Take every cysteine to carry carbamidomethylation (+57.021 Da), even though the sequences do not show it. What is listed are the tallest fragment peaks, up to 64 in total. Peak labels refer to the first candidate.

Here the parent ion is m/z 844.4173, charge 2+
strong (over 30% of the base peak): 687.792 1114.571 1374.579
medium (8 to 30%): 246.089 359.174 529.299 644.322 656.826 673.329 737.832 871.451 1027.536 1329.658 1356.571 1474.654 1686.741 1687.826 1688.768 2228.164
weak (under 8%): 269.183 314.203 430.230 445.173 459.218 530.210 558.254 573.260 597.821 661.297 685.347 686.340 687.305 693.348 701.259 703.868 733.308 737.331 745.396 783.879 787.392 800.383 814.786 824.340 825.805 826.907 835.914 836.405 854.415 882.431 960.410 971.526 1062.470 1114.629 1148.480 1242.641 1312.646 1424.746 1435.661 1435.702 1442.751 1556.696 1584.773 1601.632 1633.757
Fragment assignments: b2 = 246.09, b3 = 359.17, y4 = 430.23, y5 = 529.30, y6 = 644.32, y13-NH3++ = 656.83, b6 = 661.30, y15++ = 787.39, prec-NH3++ = 835.91, y8-NH3 = 854.42, y8 = 871.45, y10 = 1027.54, y11 = 1114.57, y12 = 1242.64, y13-NH3 = 1312.65, y13 = 1329.66, y14-H2O = 1424.75, y14 = 1442.75, prec = 1687.83
First choice: NMISQSGVQVDVDAPK [very high]
Calculated mass: 1686.8247 Da
Intensity explained: 36%
Bonds covered: 10 of 15
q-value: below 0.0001

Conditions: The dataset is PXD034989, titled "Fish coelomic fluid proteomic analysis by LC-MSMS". enzyme=trypsin. Which instrument? timsTOF Pro.